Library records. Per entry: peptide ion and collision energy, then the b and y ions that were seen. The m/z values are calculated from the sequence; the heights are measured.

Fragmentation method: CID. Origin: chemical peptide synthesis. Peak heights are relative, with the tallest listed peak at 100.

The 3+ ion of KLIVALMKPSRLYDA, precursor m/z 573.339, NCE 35
242.186	1	b2
355.270	2	b3
411.211	10	y7^2
454.339	3	b4
475.259	4	y8^2
481.229	2	y4
497.828	1	b9^2
525.376	4	b5
540.779	3	y9^2
541.344	4	b10^2
597.321	2	y10^2
632.840	10	y11^2
638.460	6	b6
675.936	2	b12^2
682.374	20	y12^2
724.362	3	y6
738.916	73	y13^2
757.468	5	b13^2
769.500	11	b7
795.458	100	y14^2
814.981	5	b14^2
821.415	43	y7
897.595	3	b8
949.510	3	y8
1080.551	2	y9

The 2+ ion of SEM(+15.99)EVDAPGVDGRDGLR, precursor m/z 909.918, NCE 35
345.224	20	y3
364.117	1	b3
460.251	2	y4
472.749	3	y9^2
493.160	3	b4
521.275	3	y10^2
556.794	100	y11^2
592.228	5	b5
614.307	5	y12^2
663.842	4	y13^2
673.374	36	y6
707.255	11	b6
728.363	2	y14^2
778.292	9	b7
788.401	2	y7
801.881	10	y15^2
866.402	3	y16^2
875.345	2	b8
887.469	3	y8
944.491	2	y9
1031.435	2	b10
1041.544	4	y10
1112.581	34	y11
1146.462	14	b11
1474.611	15	b14
1644.717	2	b16

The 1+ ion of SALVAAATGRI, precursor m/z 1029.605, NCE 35
345.224	2	y3
371.229	5	b4
442.266	8	b5
446.272	4	y4
513.303	12	b6
517.309	5	y5
584.340	12	b7
588.346	11	y6
659.383	7	y7
685.388	7	b8
742.409	2	b9
758.452	8	y8
871.536	6	y9
898.510	100	b10
942.573	3	y10

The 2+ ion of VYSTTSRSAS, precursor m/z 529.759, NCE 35
177.087	3	y2
263.139	37	b2
264.119	4	y3
350.171	9	b3
398.203	5	b7^2
420.220	3	y4
441.719	4	b8^2
451.219	14	b4
477.238	40	b9^2
480.225	5	y9^2
507.252	13	y5
552.266	4	b5
608.300	15	y6
709.348	13	y7
795.400	10	b7
796.380	100	y8
882.432	5	b8
953.469	6	b9
959.443	3	y9

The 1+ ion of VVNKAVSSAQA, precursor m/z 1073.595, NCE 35
441.282	7	b4
512.319	18	b5
562.283	3	y6
611.388	44	b6
633.320	3	y7
698.420	27	b7
761.415	10	y8
785.452	21	b8
856.489	62	b9
875.458	20	y9
984.547	100	b10

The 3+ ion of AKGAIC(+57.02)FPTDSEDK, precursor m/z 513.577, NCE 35
200.139	9	b2
257.161	1	b3
262.140	13	y2
301.160	19	b6^2
328.198	4	b4
347.648	4	y6^2
374.694	73	b7^2
391.182	2	y3
396.175	100	y7^2
423.221	10	b8^2
441.282	19	b5
469.709	21	y8^2
473.744	8	b9^2
478.214	6	y4
531.258	4	b10^2
549.724	13	y9^2
593.241	9	y5
601.313	46	b6
606.266	4	y10^2
639.295	4	b12^2
641.785	10	y11^2
670.295	7	y12^2
694.289	14	y6
696.809	4	b13^2
748.381	65	b7
791.342	91	y7
938.410	8	y8

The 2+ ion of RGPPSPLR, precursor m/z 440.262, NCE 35
175.119	68	y1
214.130	9	b2
285.174	2	y5^2
288.203	10	y2
296.664	3	b6^2
311.183	2	b3
333.700	23	y6^2
353.206	2	b7^2
385.256	9	y3
408.235	4	b4
472.288	4	y4
495.267	59	b5
569.341	16	y5
592.320	2	b6
666.393	49	y6
705.404	100	b7
723.415	66	y7